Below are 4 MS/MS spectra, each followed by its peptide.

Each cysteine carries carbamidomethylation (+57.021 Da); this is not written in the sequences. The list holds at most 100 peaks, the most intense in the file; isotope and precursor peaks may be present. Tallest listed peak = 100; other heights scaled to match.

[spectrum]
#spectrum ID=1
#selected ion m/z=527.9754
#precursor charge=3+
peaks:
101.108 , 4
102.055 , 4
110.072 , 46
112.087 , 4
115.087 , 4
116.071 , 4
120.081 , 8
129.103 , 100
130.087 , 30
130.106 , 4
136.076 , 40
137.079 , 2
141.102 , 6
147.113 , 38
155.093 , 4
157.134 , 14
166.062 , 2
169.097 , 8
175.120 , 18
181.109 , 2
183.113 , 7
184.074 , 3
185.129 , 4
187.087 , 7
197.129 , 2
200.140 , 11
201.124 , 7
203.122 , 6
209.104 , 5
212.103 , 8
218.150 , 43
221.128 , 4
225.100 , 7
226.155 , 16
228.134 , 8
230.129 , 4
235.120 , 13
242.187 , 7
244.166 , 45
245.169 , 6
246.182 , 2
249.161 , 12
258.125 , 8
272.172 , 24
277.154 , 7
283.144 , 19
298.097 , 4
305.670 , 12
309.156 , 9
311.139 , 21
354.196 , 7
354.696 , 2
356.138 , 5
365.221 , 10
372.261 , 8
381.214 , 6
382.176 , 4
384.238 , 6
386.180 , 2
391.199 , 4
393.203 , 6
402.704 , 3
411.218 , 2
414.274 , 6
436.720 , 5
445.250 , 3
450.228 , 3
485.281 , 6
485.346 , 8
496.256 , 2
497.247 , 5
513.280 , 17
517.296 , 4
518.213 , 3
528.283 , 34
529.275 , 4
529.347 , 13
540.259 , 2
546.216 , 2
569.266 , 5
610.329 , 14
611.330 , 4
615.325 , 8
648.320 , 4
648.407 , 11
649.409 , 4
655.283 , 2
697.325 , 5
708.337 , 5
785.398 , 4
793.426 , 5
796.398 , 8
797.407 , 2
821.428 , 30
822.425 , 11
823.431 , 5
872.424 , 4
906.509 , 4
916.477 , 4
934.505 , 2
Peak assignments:
m/z 129.103: y(1)-H2O+
m/z 244.166: y(2)+
m/z 136.076: immonium Y
m/z 147.113: y(1)+
m/z 130.087: y(1)-NH3+
m/z 821.428: b(7)+
m/z 513.280: b(4)+
m/z 226.155: y(2)-H2O+
m/z 610.329: b(5)+
m/z 305.670: b(5)++
m/z 648.407: y(5)+
m/z 822.425: b(7)+ isotope
m/z 200.140: a(2)+
m/z 309.156: int. PPN
m/z 485.346: y(4)+
m/z 372.261: y(3)+
m/z 228.134: b(2)+
m/z 354.196: b(6)++
m/z 384.238: b(3)+
m/z 485.281: a(4)+
m/z 245.169: y(2)+ isotope
m/z 497.247: int. NREP
m/z 823.431: b(7)+ 2nd isotope
m/z 101.108: immonium K
m/z 611.330: b(5)+ isotope
m/z 649.409: y(5)+ isotope
m/z 130.106: y(1)-H2O+ isotope
m/z 112.087: immonium R-NH3
m/z 391.199: int. NIY
m/z 102.055: immonium E
m/z 402.704: b(7)-NH3++
m/z 496.256: b(4)-NH3+
m/z 354.696: b(6)++ isotope
m/z 137.079: immonium Y isotope
m/z 934.505: b(8)+
m/z 411.218: b(7)++
Hits: {"LNREPPNIYLKPK": 0.99}

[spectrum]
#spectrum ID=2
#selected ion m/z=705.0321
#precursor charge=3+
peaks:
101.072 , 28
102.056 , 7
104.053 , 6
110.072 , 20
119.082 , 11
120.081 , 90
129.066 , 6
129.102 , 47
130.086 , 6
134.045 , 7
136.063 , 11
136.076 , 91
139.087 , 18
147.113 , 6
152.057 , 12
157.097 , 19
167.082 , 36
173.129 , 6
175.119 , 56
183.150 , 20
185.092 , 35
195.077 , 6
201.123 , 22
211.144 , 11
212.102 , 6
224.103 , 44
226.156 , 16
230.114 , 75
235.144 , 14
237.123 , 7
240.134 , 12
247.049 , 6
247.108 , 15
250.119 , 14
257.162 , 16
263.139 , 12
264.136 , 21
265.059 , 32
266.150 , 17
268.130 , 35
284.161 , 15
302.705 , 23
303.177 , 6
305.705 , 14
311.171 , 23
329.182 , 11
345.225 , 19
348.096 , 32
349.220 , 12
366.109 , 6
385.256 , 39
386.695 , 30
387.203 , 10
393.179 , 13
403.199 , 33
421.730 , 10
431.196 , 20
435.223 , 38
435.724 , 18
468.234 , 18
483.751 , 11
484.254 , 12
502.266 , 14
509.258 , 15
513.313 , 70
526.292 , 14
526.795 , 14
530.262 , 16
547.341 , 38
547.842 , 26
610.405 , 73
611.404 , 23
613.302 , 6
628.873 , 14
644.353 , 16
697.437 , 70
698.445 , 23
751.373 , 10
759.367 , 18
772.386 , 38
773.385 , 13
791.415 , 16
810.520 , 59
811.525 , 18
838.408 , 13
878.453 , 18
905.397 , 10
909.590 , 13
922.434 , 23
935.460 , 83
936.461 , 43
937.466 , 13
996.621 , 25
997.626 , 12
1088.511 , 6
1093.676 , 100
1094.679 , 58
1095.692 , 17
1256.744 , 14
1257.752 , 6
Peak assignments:
m/z 1093.676: y(10)+
m/z 136.076: immonium Y
m/z 610.405: y(5)+
m/z 697.437: y(6)+
m/z 810.520: y(7)+
m/z 1094.679: y(10)+ isotope
m/z 175.119: y(1)+
m/z 385.256: y(3)+
m/z 547.341: y(10)++
m/z 167.082: b(2)-H3PO4+
m/z 268.130: b(3)-H3PO4+
m/z 265.059: b(2)+
m/z 348.096: b(3)-H2O+
m/z 101.072: immonium Q
m/z 547.842: y(10)++ isotope
m/z 996.621: y(9)+
m/z 611.404: y(5)+ isotope
m/z 311.171: int. VTQ-H2O
m/z 922.434: b(8)-H3PO4+
m/z 698.445: y(6)+ isotope
m/z 431.196: b(4)-H3PO4+
m/z 759.367: b(7)-H3PO4+
m/z 811.525: y(7)+ isotope
m/z 1095.692: y(10)+ 2nd isotope
m/z 266.150: int. PSV-H2O
m/z 530.262: b(5)-H3PO4+
m/z 284.161: int. PSV
m/z 305.705: y(5)++
m/z 1256.744: y(11)+
m/z 628.873: y(11)++
m/z 909.590: y(8)+
m/z 393.179: int. TQY
m/z 349.220: y(6)++
m/z 997.626: y(9)+ isotope
m/z 329.182: int. VTQ
m/z 366.109: b(3)+
m/z 247.049: b(2)-H2O+
m/z 1257.752: y(11)+ isotope
Hits: {"S[Phospho]PTYVTQYPSVLSPKPLR": 0.90, "SPT[Phospho]YVTQYPSVLSPKPLR": 0.05}

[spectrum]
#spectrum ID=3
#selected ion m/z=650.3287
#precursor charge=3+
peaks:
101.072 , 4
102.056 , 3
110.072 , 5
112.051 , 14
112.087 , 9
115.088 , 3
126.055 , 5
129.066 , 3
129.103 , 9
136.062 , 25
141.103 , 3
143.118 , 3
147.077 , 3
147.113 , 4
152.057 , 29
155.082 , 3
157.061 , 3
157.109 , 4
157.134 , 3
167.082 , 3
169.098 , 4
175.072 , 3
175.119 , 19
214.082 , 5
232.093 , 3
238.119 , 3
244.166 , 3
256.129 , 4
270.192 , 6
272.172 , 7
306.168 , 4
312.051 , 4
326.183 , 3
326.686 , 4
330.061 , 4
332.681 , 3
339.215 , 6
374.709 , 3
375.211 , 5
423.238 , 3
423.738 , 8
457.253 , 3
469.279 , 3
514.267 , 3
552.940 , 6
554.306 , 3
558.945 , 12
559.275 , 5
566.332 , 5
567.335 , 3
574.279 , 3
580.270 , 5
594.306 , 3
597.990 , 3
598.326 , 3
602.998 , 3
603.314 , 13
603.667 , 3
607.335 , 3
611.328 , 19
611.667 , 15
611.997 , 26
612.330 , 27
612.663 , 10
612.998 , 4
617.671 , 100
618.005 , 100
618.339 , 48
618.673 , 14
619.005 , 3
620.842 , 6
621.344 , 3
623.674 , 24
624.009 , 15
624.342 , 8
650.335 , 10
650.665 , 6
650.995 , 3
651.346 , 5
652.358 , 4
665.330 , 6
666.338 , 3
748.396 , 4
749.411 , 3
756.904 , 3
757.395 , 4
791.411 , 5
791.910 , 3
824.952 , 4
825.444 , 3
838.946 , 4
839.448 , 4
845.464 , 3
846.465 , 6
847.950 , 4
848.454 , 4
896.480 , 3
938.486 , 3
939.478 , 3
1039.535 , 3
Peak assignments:
m/z 617.671: precursor-H3PO4+++
m/z 618.005: precursor-H3PO4+++ isotope
m/z 618.339: precursor-H3PO4+++ 2nd isotope
m/z 175.119: y(1)+
m/z 611.328: y(6)+
m/z 618.673: precursor-H3PO4+++ 3rd isotope
m/z 650.335: precursor+++
m/z 112.087: immonium R-NH3
m/z 339.215: b(3)-H3PO4+
m/z 270.192: b(2)+
m/z 650.665: precursor+++ isotope
m/z 620.842: b(11)-H3PO4++
m/z 791.411: y(15)-H3PO4++
m/z 157.109: y(1)-H2O+
m/z 847.950: y(16)-H3PO4++
m/z 839.448: b(16)-H3PO4++ isotope
m/z 848.454: y(16)-H3PO4++ isotope
m/z 838.946: b(16)-H3PO4++
m/z 306.168: y(6)++
m/z 748.396: y(14)-NH3++
m/z 101.072: immonium Q
m/z 621.344: b(11)-H3PO4++ isotope
m/z 594.306: y(6)-NH3+
m/z 938.486: y(9)-NH3+
m/z 791.910: y(15)-H3PO4++ isotope
m/z 1039.535: y(10)-NH3+
m/z 457.253: y(4)+
m/z 896.480: b(8)-H3PO4+
m/z 756.904: y(14)++
m/z 514.267: y(5)+
m/z 650.995: precursor+++ 2nd isotope
Hits: {"RLS[Phospho]QQSLTSTRPGPGQR": 0.95}

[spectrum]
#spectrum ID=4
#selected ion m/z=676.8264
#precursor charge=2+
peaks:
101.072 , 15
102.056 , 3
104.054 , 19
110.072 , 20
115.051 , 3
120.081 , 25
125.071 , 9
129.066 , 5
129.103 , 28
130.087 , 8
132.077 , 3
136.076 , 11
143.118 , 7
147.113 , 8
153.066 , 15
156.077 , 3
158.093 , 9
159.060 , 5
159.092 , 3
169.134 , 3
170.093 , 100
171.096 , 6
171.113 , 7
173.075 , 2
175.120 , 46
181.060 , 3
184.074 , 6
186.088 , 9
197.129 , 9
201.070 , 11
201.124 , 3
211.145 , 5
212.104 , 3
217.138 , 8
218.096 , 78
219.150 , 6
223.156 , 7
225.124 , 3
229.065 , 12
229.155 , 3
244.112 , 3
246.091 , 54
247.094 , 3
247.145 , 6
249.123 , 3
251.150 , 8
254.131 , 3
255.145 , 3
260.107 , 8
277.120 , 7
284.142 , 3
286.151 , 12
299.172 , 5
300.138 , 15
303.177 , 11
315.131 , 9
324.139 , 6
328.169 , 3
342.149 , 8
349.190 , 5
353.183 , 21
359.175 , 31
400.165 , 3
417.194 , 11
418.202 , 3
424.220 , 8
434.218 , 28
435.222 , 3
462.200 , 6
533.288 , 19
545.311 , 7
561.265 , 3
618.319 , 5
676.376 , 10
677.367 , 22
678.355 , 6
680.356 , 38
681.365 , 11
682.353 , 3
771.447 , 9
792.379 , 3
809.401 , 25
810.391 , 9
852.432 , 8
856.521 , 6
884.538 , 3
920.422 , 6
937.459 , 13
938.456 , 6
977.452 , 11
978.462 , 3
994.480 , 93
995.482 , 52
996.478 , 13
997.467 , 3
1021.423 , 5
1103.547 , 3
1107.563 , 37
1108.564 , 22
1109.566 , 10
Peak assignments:
m/z 994.480: y(8)+
m/z 218.096: a(2)+
m/z 246.091: b(2)+
m/z 995.482: y(8)+ isotope
m/z 175.120: y(1)+
m/z 680.356: y(5)+
m/z 1107.563: y(9)+
m/z 359.175: b(3)+
m/z 434.218: y(3)+
m/z 120.081: immonium F
m/z 809.401: y(6)+
m/z 1108.564: y(9)+ isotope
m/z 533.288: y(4)+
m/z 104.054: immonium M
m/z 101.072: immonium Q
m/z 937.459: y(7)+
m/z 996.478: y(8)+ 2nd isotope
m/z 229.065: b(2)-NH3+
m/z 286.151: y(2)-NH3+
m/z 303.177: y(2)+
m/z 681.365: y(5)+ isotope
m/z 977.452: y(8)-NH3+
m/z 417.194: y(3)-NH3+
m/z 1109.566: y(9)+ 2nd isotope
m/z 158.093: y(1)-NH3+
m/z 186.088: int. GQ
m/z 315.131: int. GQE
m/z 342.149: b(3)-NH3+
m/z 260.107: int. MQ
m/z 171.113: int. LG
m/z 277.120: int. EF
m/z 143.118: int. LG-CO
m/z 938.456: y(7)+ isotope
m/z 219.150: int. FV-CO
m/z 462.200: int. GQEF
m/z 247.145: int. FV
m/z 299.172: int. LGQ
m/z 978.462: y(8)-NH3+ isotope
m/z 792.379: y(6)-NH3+
m/z 102.056: immonium E
m/z 249.123: int. EF-CO
m/z 247.094: b(2)+ isotope
m/z 435.222: y(3)+ isotope
Hits: {"NMLGQEFVMQR": 0.99}

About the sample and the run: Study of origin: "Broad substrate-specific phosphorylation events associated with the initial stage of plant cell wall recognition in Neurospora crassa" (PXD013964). The biological material was derived from Neurospora crassa. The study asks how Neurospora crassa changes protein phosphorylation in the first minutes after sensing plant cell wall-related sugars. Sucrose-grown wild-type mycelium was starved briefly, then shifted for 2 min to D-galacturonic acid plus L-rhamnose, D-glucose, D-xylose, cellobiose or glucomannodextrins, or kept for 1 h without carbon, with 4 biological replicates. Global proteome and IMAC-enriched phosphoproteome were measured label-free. Cleaved with trypsin. Mass spectrometer: Q Exactive.